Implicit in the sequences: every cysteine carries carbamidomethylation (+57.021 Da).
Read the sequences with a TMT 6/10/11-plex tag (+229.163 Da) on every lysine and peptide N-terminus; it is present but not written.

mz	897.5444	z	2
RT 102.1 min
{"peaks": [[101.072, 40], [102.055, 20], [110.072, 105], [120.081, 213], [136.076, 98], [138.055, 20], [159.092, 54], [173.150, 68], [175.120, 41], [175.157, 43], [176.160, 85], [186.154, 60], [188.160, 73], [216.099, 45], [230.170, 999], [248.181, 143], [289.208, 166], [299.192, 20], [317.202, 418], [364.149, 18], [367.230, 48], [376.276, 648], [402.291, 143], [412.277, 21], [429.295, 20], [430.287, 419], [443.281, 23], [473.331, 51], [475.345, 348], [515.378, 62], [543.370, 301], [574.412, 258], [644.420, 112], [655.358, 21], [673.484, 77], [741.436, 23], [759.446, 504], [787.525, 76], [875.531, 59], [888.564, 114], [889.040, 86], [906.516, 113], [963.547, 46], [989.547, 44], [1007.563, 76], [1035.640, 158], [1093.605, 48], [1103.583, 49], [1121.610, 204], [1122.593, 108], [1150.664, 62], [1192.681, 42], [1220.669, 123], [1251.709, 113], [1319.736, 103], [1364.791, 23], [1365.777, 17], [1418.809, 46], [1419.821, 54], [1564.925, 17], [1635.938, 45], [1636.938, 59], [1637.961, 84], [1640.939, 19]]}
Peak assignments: immonium F at 120.081 | internal-TN at 216.099 | intact tag at 230.170 | a1 at 289.208 | b1 at 317.202 | internal-TDF at 364.149 | y1 at 376.276 | a2 at 402.291 | b2-H2O at 412.277 | b2 at 430.287 | y2 at 475.345 | a3 at 515.378 | b3 at 543.370 | y3 at 574.412 | b4 at 644.420 | y4 at 673.484 | b5-H2O at 741.436 | b5 at 759.446 | y5 at 787.525 | y6 at 888.564 | precursor-NH3++ at 889.040 | b6 at 906.516 | b7-H2O at 989.547 | b7 at 1007.563 | y7 at 1035.640 | a8 at 1093.605 | b8-H2O at 1103.583 | b8 at 1121.610 | y8 at 1150.664 | a9 at 1192.681 | b9 at 1220.669 | y9 at 1251.709 | b10 at 1319.736 | y10 at 1364.791 | b11 at 1418.809 | b11 M+1 at 1419.821
Proposed peptides:
1. SLLTDFTNVVVK, secure, 99%
Molecular formula: C77[13C]8H142N16[15N]2O23
Calculated mass: 1793.0704 Da
Intensity explained: 81%
Cleavages seen: 11 of 11
Protein match: Albumin domain-containing protein (AFM, A0ABI7XHI1)
Species: Felis catus
Measured neutral mass: 1793.074 Da

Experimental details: Organism of origin: Felis catus. Sample conditions: material: serum. The proteins were cleaved with trypsin. Tandem mass spectra were obtained on Q Exactive.